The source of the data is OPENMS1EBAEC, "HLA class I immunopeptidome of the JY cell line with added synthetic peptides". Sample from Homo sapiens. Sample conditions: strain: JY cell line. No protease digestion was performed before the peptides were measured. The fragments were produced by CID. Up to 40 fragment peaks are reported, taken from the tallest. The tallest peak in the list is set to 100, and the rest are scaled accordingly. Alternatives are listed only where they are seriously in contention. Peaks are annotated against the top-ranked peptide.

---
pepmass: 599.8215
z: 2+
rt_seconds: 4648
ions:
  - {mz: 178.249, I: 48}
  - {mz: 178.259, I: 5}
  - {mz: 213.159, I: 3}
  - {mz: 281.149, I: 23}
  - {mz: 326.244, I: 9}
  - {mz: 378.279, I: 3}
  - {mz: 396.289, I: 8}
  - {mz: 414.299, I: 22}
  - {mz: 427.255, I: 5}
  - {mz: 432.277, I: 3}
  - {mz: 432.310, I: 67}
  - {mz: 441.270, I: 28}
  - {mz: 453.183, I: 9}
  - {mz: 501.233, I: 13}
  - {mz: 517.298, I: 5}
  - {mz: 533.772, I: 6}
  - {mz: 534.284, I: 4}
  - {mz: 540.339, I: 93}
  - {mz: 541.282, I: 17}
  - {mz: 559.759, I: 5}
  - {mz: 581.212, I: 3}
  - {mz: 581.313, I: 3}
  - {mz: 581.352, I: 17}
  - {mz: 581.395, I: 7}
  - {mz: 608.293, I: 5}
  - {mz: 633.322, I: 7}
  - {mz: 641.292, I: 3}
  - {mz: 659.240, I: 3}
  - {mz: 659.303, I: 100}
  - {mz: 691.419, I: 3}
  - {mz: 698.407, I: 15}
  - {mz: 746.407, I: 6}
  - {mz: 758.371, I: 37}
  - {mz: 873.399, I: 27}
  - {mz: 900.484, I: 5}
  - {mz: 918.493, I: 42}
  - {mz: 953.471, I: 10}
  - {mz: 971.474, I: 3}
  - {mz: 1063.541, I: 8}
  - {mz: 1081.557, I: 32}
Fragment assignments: y2 = 281.149 | y4 = 501.233 | y6 = 659.303 | y7 = 758.371 | y8 = 873.399 | b2 = 213.159 | b3 = 326.244 | b4 = 441.270 | b5 = 540.339 | b7 = 698.407 | b9 = 918.493 | b10 = 1081.557 | y6-H2O = 641.292 | b9-H2O = 900.484 | b10-H2O = 1063.541
Proposed peptides: {"VLIDVGTGYYV": "99%"}
Mods: none | Elemental formula: C57H87N11O17 | Calculated mass: 1197.6281 Da | Bonds covered: 7 of 10 | Source protein: Prefoldin subunit 5 (PFDN5, Q99471) | Precursor neutral mass: 1197.628 Da | Stretches of unproven order: V1-L2, G6-T7, G8-Y9